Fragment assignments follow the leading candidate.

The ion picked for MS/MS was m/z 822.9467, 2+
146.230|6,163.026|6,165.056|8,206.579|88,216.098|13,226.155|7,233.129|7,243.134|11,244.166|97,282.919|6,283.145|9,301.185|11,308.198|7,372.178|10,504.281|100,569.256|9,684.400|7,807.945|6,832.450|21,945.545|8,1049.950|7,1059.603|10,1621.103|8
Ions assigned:
244.166,y2 +PK
504.281,y4 +PY
832.450,y8
945.545,y9 +L
216.098,b3 +AGS
226.155,y2-H2O
569.256,b6-H2O
243.134,internal-LE
372.178,internal-LEE
Plausible peptides:
1. AGSLEEILGTAVPYPK	high
Modified residues: none; Elemental formula: C75H121N17O24; Calculated mass: 1643.8770 Da; Intensity explained: 60%; Bonds covered: 5 of 15; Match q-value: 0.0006; From protein: Fe-S cluster assembly protein SufB (sufB, A0A5C0XPR0); Residues: 13-28; Measured neutral mass: 1643.879 Da

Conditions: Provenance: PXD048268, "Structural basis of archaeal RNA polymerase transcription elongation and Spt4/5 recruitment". This sample is of Pyrococcus furiosus origin. His-tag pulldown on MagneHis beads from lysed cells, acetone precipitation, SDS-PAGE with 23 gel slices, in-gel trypsin digestion, C18 nanoLC, Q Exactive HF DDA Top30; Mascot-merged results per lane. Conditions of this sample: strain: HisOnly; material: His-tag affinity eluate from cell lysate; genotype: plasmid expressing 6xHis-tag only; treatment: pulldown bait: His-tag only (control); time: 12 hours growth; medium: half-strength SME with yeast extract, peptone, pyruvate; setting: 95 °C, anaerobic. Cleavage enzyme: trypsin. Note that the instrument was Q Exactive HF.